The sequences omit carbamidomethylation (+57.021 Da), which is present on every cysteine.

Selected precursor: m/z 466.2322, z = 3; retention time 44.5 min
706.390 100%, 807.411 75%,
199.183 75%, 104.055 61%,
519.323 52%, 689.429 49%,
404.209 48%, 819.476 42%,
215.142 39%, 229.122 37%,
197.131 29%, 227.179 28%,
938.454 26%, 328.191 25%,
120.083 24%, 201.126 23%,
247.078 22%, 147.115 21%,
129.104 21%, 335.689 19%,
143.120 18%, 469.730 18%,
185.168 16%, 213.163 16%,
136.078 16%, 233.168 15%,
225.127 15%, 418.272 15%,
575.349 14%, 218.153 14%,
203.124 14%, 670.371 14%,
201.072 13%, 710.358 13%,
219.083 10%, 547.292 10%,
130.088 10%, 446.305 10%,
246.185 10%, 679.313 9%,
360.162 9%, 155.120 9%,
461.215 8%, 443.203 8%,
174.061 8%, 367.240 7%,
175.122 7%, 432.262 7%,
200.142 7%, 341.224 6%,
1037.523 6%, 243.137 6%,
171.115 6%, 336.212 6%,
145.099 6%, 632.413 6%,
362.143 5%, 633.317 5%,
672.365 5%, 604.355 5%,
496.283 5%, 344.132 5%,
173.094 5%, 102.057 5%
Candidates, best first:
1) MDLVMPYDREK 0.99
Modified residues: none
Precursor mass error: +15.8 ppm
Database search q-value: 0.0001
Organism: Brochothrix thermosphacta
Observed mass: 1395.675 Da
Order not shown by the fragments: R9-E10
Fragment ions: 102.057 = immonium E, 104.055 = immonium M, 129.104 = y1-H2O, 130.088 = y1-NH3, 136.078 = immonium Y, 147.115 = y1, 219.083 = a2, 247.078 = b2, 328.191 = int DLV, 360.162 = b3, 404.209 = y6 2+, 432.262 = y3, 461.215 = y7-NH3 2+, 469.730 = y7 2+, 547.292 = y4, 633.317 = y10 2+, 710.358 = y5, 807.411 = y6, 938.454 = y7, 1037.523 = y8

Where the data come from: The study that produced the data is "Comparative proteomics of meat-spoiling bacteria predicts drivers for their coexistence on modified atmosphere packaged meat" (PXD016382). The sample: material: bacterial cells; medium: meat simulation medium; time: exponential growth phase. Protein digestion was performed with trypsin. Instrument: Q Exactive HF-X; fragmentation: HCD.